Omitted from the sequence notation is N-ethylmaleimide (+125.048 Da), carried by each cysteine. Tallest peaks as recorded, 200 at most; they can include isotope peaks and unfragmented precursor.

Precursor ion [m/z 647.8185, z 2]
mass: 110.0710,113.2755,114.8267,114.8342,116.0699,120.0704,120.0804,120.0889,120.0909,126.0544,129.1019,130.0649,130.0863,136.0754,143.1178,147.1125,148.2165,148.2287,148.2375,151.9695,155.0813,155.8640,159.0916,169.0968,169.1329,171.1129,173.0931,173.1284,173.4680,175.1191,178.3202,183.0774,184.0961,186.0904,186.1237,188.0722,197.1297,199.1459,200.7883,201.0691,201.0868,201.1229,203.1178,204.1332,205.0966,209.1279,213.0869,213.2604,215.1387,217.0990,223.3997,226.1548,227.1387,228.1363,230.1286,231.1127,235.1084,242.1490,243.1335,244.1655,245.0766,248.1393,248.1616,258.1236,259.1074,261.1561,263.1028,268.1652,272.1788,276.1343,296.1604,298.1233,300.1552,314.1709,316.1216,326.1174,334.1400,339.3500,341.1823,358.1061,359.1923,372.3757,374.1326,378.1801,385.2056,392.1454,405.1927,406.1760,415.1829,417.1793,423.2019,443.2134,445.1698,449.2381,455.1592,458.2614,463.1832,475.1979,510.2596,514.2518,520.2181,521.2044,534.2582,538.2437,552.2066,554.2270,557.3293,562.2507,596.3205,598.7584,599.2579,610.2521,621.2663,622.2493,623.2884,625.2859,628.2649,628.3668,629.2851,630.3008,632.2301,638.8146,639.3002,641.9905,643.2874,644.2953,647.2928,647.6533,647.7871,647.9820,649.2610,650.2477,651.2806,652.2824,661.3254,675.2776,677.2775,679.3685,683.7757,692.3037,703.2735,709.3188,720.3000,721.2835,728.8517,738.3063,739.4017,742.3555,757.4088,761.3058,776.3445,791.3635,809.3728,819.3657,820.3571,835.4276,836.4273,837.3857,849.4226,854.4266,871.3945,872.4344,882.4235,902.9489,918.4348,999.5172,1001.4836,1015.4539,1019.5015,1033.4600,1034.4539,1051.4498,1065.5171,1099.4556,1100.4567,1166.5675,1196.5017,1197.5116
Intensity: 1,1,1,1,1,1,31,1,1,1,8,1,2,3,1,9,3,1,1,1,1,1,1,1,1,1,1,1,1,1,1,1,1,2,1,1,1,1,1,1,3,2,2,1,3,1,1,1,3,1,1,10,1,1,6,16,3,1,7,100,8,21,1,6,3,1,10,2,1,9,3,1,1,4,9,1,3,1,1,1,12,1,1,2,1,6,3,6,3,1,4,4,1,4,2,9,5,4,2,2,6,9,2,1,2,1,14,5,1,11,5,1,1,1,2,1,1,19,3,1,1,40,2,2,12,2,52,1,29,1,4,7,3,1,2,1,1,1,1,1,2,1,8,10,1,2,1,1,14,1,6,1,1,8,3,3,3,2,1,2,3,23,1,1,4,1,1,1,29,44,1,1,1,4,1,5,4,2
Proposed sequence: QFFDEAVVDPK [almost certain]
Modified residues: none
Molecular formula: C60H87N13O19
Theoretical neutral mass: 1293.6241 Da
Precursor mass error: -1.3 ppm
Intensity explained: 63%
Bond coverage: 10 of 10
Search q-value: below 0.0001
Measured neutral mass: 1293.622 Da
Cleavage: one end was not made by the enzyme
Order not shown by the fragments: none
Fragment assignments: 120.0804: imm F, 129.1019: y1-H2O, 130.0863: y1-NH3, 143.1178: internal AV-CO, 147.1125: y1, 171.1129: internal AV, 173.0931: internal EA-CO, 183.0774: internal EA-H2O, 199.1459: internal VV, 201.0868: internal EA, 213.0869: internal DP, 226.1548: y2-H2O, 227.1387: y2-NH3, 235.1084: internal FD-CO, 244.1655: y2, 245.0766: internal DE, 248.1393: a2, 258.1236: b2-H2O, 259.1074: b2-NH3, 263.1028: internal FD, 276.1343: b2, 300.1552: internal EAV, 314.1709: internal VVD, 341.1823: y3-H2O, 359.1923: y3, 374.1326: internal FDE-H2O, 385.2056: internal AVVD, 392.1454: internal FDE, 405.1927: b3-H2O, 406.1760: b3-NH3, 415.1829: internal DEAV, 423.2019: b3, 458.2614: y4, 463.1832: internal FDEA, 510.2596: y9++, 520.2181: b4-H2O, 521.2044: b4-NH3, 557.3293: y5, 628.3668: y6, 638.8146: p-H2O++, 639.3002: p-NH3++, 650.2477: b5-NH3, 720.3000: b6-H2O, 721.2835: b6-NH3, 738.3063: b6, 739.4017: y7-H2O, 757.4088: y7, 819.3657: b7-H2O, 820.3571: b7-NH3, 837.3857: b7, 854.4266: y8-H2O, 872.4344: y8, 918.4348: b8-H2O, 1019.5015: y9, 1033.4600: b9-H2O, 1166.5675: y10

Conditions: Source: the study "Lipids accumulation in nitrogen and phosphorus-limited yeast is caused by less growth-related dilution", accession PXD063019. Species in the dataset: Yarrowia lipolytica and Rhodotorula toruloides. Experimental condition: strain: IFO0880; material: cells; method: label-free data-dependent acquisition, Orbitrap Fusion Lumos. The enzyme used for digestion was trypsin. MS2 fragmentation method: HCD.